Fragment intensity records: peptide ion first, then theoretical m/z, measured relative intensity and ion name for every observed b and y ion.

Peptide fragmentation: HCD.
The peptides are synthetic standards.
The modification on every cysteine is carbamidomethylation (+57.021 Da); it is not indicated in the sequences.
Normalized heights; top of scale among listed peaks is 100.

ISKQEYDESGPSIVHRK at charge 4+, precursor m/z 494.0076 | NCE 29
mz=147.113 int=3 = y1+
mz=201.123 int=6 = b2+
mz=220.640 int=2 = y3++
mz=270.174 int=4 = y4++
mz=279.508 int=2 = y7+++
mz=298.515 int=1 = y8+++
mz=303.214 int=5 = y2+
mz=326.716 int=2 = y5++
mz=327.526 int=1 = y9+++
mz=370.232 int=2 = y6++
mz=375.195 int=1 = b6++
mz=418.759 int=21 = y7++
mz=432.709 int=7 = b7++
mz=440.273 int=16 = y3+
mz=447.269 int=25 = y8++
mz=457.277 int=2 = b4+
mz=490.785 int=50 = y9++
mz=497.230 int=2 = b8++
mz=539.341 int=21 = y4+
mz=555.307 int=26 = y10++
mz=586.320 int=9 = b5+
mz=591.636 int=21 = y15+++
mz=609.639 int=1 = b16+++
mz=612.820 int=38 = y11++
mz=620.646 int=100 = y16+++
mz=652.425 int=5 = y5+
mz=694.352 int=12 = y12++
mz=739.457 int=5 = y6+
mz=749.383 int=2 = b6+
mz=758.873 int=10 = y13++
mz=822.902 int=18 = y14++
mz=836.510 int=4 = y7+
mz=864.410 int=2 = b7+
mz=893.532 int=3 = y8+
mz=980.564 int=2 = y9+

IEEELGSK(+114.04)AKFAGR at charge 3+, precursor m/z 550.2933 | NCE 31
mz=175.119 int=4 = y1+
mz=232.140 int=4 = y2+
mz=243.134 int=37 = b2+
mz=303.178 int=8 = y3+
mz=325.193 int=1 = y6++
mz=372.177 int=7 = b3+
mz=446.262 int=5 = y7++
mz=450.246 int=15 = y4+
mz=489.778 int=12 = y8++
mz=501.219 int=4 = b4+
mz=518.288 int=59 = y9++
mz=574.830 int=50 = y10++
mz=578.341 int=9 = y5+
mz=639.352 int=33 = y11++
mz=649.378 int=13 = y6+
mz=703.873 int=100 = y12++
mz=758.357 int=1 = b7+
mz=768.394 int=61 = y13++
mz=891.516 int=4 = y7+
mz=978.548 int=4 = y8+
mz=1035.569 int=12 = y9+
mz=1148.653 int=2 = y10+

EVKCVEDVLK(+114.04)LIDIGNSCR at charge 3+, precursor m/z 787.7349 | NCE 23
mz=422.182 int=5 = y3+
mz=536.225 int=16 = y4+
mz=593.246 int=58 = y5+
mz=616.312 int=6 = b5+
mz=645.335 int=16 = y10++
mz=657.840 int=22 = b10++
mz=701.877 int=7 = y11++
mz=706.330 int=44 = y6+
mz=714.382 int=48 = b11++
mz=751.411 int=7 = y12++
mz=770.924 int=46 = b12++
mz=821.357 int=100 = y7+
mz=828.437 int=31 = b13++
mz=884.979 int=25 = b14++
mz=913.490 int=12 = b15++
mz=934.441 int=58 = y8+
mz=959.450 int=17 = b8+
mz=1002.996 int=12 = y16++
mz=1047.525 int=33 = y9+
mz=1067.043 int=10 = y17++
mz=1072.534 int=26 = b9+

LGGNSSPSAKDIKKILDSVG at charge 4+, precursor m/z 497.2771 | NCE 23
mz=171.113 int=23 = b2+
mz=175.108 int=8 = y2+
mz=228.134 int=6 = b3+
mz=342.177 int=6 = b4+
mz=429.209 int=10 = b5+
mz=486.808 int=45 = y9++
mz=490.956 int=19 = y14+++
mz=507.746 int=39 = b11++
mz=516.241 int=4 = b6+
mz=537.314 int=6 = b16+++
mz=544.322 int=2 = y10++
mz=548.977 int=3 = y16+++
mz=575.656 int=9 = b17+++
mz=586.991 int=5 = y17+++
mz=604.667 int=97 = b18+++
mz=605.999 int=31 = y18+++
mz=625.006 int=100 = y19+++
mz=637.690 int=31 = b19+++
mz=643.888 int=2 = y12++
mz=687.404 int=4 = y13++
mz=735.930 int=69 = y14++
mz=748.925 int=3 = b15++
mz=779.446 int=5 = y15++
mz=822.962 int=5 = y16++

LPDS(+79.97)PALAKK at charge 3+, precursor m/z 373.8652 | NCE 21
mz=147.113 int=6 = y1+
mz=211.144 int=2 = b2+
mz=230.168 int=3 = y4++
mz=275.208 int=3 = y2+
mz=314.213 int=6 = y6++
mz=346.245 int=11 = y3+
mz=397.712 int=2 = y7++
mz=459.329 int=18 = y4+
mz=493.169 int=5 = b4+
mz=503.752 int=100 = y9++
mz=530.366 int=1 = y5+
mz=590.222 int=2 = b5+
mz=627.419 int=6 = y6+
mz=661.259 int=7 = b6+
mz=794.417 int=2 = y7+
mz=909.444 int=2 = y8+

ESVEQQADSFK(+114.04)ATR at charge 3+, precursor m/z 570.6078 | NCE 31
mz=175.119 int=35 = y1+
mz=217.082 int=22 = b2+
mz=276.167 int=39 = y2+
mz=295.174 int=16 = y4++
mz=316.150 int=5 = b3+
mz=347.204 int=100 = y3+
mz=368.709 int=28 = y5++
mz=412.225 int=39 = y6++
mz=469.738 int=19 = y7++
mz=505.257 int=27 = y8++
mz=569.286 int=27 = y9++
mz=589.342 int=71 = y4+
mz=633.315 int=22 = y10++
mz=697.837 int=28 = y11++
mz=736.410 int=38 = y5+
mz=747.371 int=14 = y12++
mz=790.887 int=5 = y13++
mz=823.442 int=65 = y6+
mz=938.469 int=92 = y7+
mz=1009.506 int=72 = y8+
mz=1137.565 int=30 = y9+

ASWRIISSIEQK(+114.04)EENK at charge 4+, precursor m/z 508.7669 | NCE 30
mz=131.081 int=57 = y2++
mz=147.113 int=30 = y1+
mz=159.076 int=59 = b2+
mz=251.132 int=12 = b4++
mz=261.156 int=53 = y2+
mz=307.674 int=20 = b5++
mz=364.216 int=9 = b6++
mz=381.193 int=9 = y5++
mz=390.198 int=22 = y3+
mz=407.732 int=6 = b7++
mz=445.222 int=12 = y6++
mz=451.248 int=5 = b8++
mz=501.257 int=71 = b4+
mz=509.744 int=19 = y7++
mz=519.241 int=63 = y4+
mz=563.304 int=6 = y13+++
mz=566.286 int=29 = y8++
mz=609.802 int=16 = y9++
mz=614.341 int=100 = b5+
mz=625.330 int=40 = y14+++
mz=653.318 int=63 = y10++
mz=654.341 int=44 = y15+++
mz=727.425 int=19 = b6+
mz=761.379 int=74 = y5+
mz=814.457 int=9 = b7+
mz=886.452 int=7 = b14++
mz=889.437 int=50 = y6+
mz=901.489 int=18 = b8+
mz=1014.573 int=6 = b9+
mz=1018.480 int=71 = y7+
mz=1131.564 int=5 = y8+

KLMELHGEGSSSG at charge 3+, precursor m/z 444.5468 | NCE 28
mz=163.071 int=100 = y2+
mz=242.186 int=8 = b2+
mz=376.710 int=8 = b6++
mz=405.221 int=6 = b7++
mz=469.742 int=29 = b8++
mz=498.253 int=76 = b9++
mz=502.269 int=10 = b4+
mz=541.769 int=92 = b10++
mz=585.285 int=65 = b11++
mz=615.353 int=12 = b5+
mz=628.801 int=16 = b12++
mz=752.412 int=18 = b6+

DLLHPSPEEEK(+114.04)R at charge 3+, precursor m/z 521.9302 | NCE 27
mz=175.119 int=16 = y1+
mz=209.132 int=4 = y2++
mz=229.118 int=58 = b2+
mz=273.653 int=4 = y3++
mz=332.177 int=11 = b6++
mz=338.175 int=8 = y4++
mz=342.202 int=5 = b3+
mz=380.703 int=14 = b7++
mz=417.257 int=44 = y2+
mz=445.224 int=16 = b8++
mz=451.222 int=61 = y6++
mz=479.261 int=61 = b4+
mz=494.738 int=6 = y7++
mz=509.746 int=8 = b9++
mz=543.265 int=60 = y8++
mz=546.299 int=71 = y3+
mz=574.267 int=4 = b10++
mz=576.314 int=4 = b5+
mz=611.794 int=39 = y9++
mz=663.346 int=80 = b6+
mz=668.336 int=53 = y10++
mz=675.342 int=100 = y4+
mz=695.336 int=2 = b11++
mz=724.878 int=4 = y11++
mz=804.385 int=23 = y5+
mz=889.441 int=34 = b8+
mz=901.437 int=15 = y6+
mz=988.469 int=5 = y7+
mz=1018.484 int=9 = b9+
mz=1085.522 int=34 = y8+
mz=1147.527 int=3 = b10+